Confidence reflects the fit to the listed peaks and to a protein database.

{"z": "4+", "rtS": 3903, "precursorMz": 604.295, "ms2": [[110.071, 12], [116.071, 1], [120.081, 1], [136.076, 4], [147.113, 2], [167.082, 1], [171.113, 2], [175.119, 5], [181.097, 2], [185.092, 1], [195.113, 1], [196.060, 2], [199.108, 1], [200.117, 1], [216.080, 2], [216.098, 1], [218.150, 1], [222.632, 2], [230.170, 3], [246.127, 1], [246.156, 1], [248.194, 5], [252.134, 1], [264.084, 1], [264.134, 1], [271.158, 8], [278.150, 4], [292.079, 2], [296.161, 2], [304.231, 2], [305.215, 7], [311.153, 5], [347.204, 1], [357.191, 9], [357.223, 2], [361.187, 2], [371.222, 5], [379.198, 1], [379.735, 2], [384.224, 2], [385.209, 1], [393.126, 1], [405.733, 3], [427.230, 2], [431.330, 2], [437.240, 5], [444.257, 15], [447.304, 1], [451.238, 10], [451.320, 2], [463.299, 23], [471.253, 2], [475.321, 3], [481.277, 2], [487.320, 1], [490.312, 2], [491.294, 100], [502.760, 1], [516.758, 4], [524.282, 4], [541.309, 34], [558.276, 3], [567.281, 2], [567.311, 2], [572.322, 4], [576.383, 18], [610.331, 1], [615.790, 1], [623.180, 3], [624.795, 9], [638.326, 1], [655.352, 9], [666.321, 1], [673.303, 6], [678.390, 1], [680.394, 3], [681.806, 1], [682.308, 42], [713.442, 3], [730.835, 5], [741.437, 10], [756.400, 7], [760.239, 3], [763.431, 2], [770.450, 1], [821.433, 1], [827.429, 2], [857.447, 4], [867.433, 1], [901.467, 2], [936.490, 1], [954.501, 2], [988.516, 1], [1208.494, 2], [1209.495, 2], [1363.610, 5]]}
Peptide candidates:
1) [TMTpro]-WLHC[Carbamidomethyl]MTDDPPTTNPPTAR, probability 0.99
Modifications: a TMTpro tag on the N-terminus and carbamidomethylation on C4
Elemental formula: C98[13C]7H161N27[15N]2O32S2
Calculated mass: 2413.1479 Da
Explained intensity: 78%
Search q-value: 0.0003
From protein: NADH dehydrogenase [ubiquinone] 1 alpha subcomplex subunit 12 (Ndufa12, Q7TMF3)
Taxon: Mus musculus
Neutral mass: 2413.151 Da
Annotation: 491.294 = b1+ | 682.308 = b8++ | 541.309 = y5+ | 463.299 = a1+ | 576.383 = a2+ | 444.257 = y4+ | 110.071 = imm. H | 451.238 = b4++ | 741.437 = b3+ | 655.352 = y6+ | 624.795 = b7++ | 271.158 = y5++ | 305.215 = whole tag | 756.400 = y7+ | 673.303 = b8-H2O++ | 730.835 = b9++ | 371.222 = b3++ | 1363.610 = b8+ | 175.119 = y1+ | 524.282 = y5-NH3+ | 278.150 = int PPT-H2O | 516.758 = b5++ | 857.447 = y8+ | 558.276 = b6-H2O++ | 713.442 = a3+ | 954.501 = y9+ | 222.632 = y4++ | 171.113 = int PT-CO | 567.281 = b6++ | 296.161 = int PPT | 901.467 = b4+ | 181.097 = int PT-H2O | 427.230 = y4-NH3+ | 292.079 = int C[Carbamidomethyl]M | 638.326 = y6-NH3+ | 264.084 = int C[Carbamidomethyl]M-CO | 199.108 = int PT | 347.204 = y3+ | 216.098 = int TN | 195.113 = int PP | 615.790 = b7-H2O++ | 936.490 = y9-H2O+ | 246.156 = y2+ | 393.126 = int C[Carbamidomethyl]MT

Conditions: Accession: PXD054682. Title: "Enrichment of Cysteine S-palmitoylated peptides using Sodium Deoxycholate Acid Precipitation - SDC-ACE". The study's record names Acyrthosiphon pisum and Mus musculus. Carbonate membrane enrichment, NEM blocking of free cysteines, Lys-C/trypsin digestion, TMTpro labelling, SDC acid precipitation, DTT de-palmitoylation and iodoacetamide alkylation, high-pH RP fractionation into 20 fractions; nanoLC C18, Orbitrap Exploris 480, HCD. Experimental condition: material: tissue membrane protein fraction (pooled TMT mix of six tissues); tmt channels: kidney, heart, brain, liver, brown adipose tissue, white adipose tissue (2 replicates each), tissue mixture; extract: SDC-ACE enriched de-palmitoylated peptides; method: TMTpro labelling, high pH RP fractionation, Orbitrap Exploris 480, HCD; fraction: high pH fraction 05. Digestion was done with trypsin. Spectra were acquired by HCD fragmentation.